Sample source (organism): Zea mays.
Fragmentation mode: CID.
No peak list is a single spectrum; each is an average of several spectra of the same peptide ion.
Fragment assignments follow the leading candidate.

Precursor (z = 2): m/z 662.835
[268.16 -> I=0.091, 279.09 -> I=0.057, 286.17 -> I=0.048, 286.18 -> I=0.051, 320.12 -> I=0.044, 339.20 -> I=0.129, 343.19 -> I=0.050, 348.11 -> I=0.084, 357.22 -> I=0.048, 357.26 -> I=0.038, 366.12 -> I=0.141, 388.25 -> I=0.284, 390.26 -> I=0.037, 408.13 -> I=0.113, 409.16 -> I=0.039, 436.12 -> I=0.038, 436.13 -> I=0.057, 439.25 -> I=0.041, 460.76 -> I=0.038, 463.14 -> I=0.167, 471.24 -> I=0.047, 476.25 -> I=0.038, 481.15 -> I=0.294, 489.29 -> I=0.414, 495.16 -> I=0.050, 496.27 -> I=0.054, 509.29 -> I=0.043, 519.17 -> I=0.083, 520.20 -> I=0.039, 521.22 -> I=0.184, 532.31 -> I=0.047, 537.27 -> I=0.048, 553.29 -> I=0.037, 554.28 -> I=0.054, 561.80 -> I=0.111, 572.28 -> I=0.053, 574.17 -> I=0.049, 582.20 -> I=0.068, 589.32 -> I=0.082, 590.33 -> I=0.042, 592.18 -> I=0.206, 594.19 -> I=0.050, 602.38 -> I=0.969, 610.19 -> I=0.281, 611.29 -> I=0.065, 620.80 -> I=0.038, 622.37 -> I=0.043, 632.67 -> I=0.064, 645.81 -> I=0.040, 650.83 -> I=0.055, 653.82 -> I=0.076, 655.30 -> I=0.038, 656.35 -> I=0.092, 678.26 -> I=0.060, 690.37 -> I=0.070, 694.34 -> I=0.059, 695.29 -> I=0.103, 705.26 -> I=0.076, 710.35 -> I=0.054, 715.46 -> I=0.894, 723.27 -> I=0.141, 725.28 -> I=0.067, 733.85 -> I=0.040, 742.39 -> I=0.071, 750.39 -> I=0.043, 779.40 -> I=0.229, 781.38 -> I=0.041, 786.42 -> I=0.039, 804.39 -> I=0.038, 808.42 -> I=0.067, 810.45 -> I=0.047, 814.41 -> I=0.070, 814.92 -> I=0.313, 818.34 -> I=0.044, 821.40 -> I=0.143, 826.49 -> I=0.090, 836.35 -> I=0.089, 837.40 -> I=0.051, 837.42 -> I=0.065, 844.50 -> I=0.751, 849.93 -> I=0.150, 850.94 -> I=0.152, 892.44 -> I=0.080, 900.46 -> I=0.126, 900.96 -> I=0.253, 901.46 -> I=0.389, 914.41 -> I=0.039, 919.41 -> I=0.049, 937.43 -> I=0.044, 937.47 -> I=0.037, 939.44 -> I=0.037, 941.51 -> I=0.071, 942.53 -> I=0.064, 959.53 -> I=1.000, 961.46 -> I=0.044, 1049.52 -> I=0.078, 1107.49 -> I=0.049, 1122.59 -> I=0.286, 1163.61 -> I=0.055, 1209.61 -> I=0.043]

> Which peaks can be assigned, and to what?
279.09 = int. YD; 343.19 = int. TGLA; 348.11 = b3-H2O; 366.12 = b3; 388.25 = y4; 408.13 = int. YDE; 463.14 = b4-H2O; 471.24 = int. DEIL; 481.15 = b4; 489.29 = y5; 495.16 = int. SYDE; 521.22 = int. YDEI; 561.80 = y10++; 582.20 = a5; 592.18 = b5-H2O; 602.38 = y6; 610.19 = b5; 653.82 = precursor-H2O++; 695.29 = a6; 705.26 = b6-H2O; 715.46 = y7; 723.27 = b6; 818.34 = b7-H2O; 826.49 = y8-H2O; 836.35 = b7; 844.50 = y8; 941.51 = y9-H2O; 942.53 = y9-H2O 13C; 959.53 = y9; 1107.49 = b10; 1122.59 = y10; 1209.61 = y11

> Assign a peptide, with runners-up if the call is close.
N(+0.98)SYDEILTGLAK 0.99

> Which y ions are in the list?
y4, y5, y6, y7, y8, y9, y10 and y11.

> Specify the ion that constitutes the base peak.
The annotation at m/z 959.53 is y9, which stands for the last 9 residues (DEILTGLAK), charge 1+.

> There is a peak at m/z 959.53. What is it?
Identity of m/z 959.53: y9 - the last 9 residues (DEILTGLAK), charge 1+.